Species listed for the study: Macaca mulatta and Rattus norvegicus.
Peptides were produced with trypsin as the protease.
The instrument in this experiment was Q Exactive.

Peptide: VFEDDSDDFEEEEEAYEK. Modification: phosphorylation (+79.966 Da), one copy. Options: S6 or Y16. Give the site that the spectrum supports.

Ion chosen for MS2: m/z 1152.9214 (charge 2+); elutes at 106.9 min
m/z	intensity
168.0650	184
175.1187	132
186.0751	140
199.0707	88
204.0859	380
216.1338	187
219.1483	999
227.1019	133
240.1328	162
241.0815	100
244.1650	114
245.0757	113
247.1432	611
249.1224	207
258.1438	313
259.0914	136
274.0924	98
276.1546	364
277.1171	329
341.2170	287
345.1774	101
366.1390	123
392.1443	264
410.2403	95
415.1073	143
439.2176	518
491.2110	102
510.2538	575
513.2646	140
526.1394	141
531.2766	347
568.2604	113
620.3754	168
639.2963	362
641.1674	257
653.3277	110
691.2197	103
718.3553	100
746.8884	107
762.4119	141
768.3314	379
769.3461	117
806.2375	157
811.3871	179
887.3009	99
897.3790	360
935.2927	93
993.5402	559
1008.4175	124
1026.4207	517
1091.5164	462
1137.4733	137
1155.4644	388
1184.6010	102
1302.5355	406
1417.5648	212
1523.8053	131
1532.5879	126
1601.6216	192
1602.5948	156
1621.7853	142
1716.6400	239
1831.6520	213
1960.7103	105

The fragment evidence, y3 at 439.2176, y4 at 510.2538 and y8 at 1026.4207, agrees with S6 but not with Y16. The site is S6, and the peptide is written VFEDDS(ph)DDFEEEEEAYEK.

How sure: 99%
Peak annotations:
219.1483,a2
241.0815,internal EE-H2O
245.0757,internal ED
247.1432,b2
249.1224,internal FE-CO
258.1438,y2-H2O
259.0914,internal EE
276.1546,y2
277.1171,internal FE
392.1443,internal FED
439.2176,y3
491.2110,b4
510.2538,y4
639.2963,y5
768.3314,y6
897.3790,y7
1008.4175,y8-H2O
1026.4207,y8
1155.4644,y9
1302.5355,y10
1417.5648,y11
1532.5879,y12
1601.6216,y13-H3PO4
1716.6400,y14-H3PO4
1831.6520,y15-H3PO4
1960.7103,y16-H3PO4